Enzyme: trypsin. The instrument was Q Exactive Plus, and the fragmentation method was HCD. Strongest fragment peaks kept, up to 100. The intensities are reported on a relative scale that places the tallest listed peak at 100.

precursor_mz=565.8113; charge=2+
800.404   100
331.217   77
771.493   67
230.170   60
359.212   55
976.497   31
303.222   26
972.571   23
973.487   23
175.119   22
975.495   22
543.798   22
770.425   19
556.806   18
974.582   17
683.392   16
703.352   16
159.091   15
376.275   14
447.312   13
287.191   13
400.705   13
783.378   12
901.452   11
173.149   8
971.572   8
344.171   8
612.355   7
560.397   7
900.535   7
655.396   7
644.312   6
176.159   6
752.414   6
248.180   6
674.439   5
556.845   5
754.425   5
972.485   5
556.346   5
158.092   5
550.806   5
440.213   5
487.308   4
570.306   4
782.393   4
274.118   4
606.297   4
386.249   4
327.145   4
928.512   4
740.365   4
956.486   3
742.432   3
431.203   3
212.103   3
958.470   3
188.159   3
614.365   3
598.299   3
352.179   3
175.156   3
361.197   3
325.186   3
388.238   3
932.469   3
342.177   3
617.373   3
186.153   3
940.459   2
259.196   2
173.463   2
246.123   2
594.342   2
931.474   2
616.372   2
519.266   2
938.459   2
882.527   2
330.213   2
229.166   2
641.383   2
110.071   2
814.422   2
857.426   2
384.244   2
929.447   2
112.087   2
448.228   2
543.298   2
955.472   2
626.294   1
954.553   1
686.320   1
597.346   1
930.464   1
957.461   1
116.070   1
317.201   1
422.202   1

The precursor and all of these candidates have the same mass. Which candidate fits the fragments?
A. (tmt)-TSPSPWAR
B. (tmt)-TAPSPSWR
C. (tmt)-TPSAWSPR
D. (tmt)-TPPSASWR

D fits best. Ion types: b and y; matched: 5 for A, 9 for B, 7 for C and 13 for D.

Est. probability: 0.99
Peak identities: 112.087 imm. R-NH3; 158.092 y1-NH3; 159.091 imm. W; 175.119 y1; 230.170 cleaved tag; 246.123 SW-CO internal; 274.118 SW internal; 303.222 a1; 331.217 b1; 344.171 y2-NH3; 352.179 y6(2+); 361.197 y2; 400.705 y7(2+); 431.203 y3-NH3; 440.213 PPSAS internal; 448.228 y3; 519.266 y4; 556.806 prec-H2O(2+); 594.342 b4-H2O; 606.297 y5; 612.355 b4; 626.294 PPSASW internal; 655.396 a5; 683.392 b5; 686.320 y6-NH3; 703.352 y6; 742.432 a6; 752.414 b6-H2O; 770.425 b6; 782.393 y7-H2O; 783.378 y7-NH3; 800.404 y7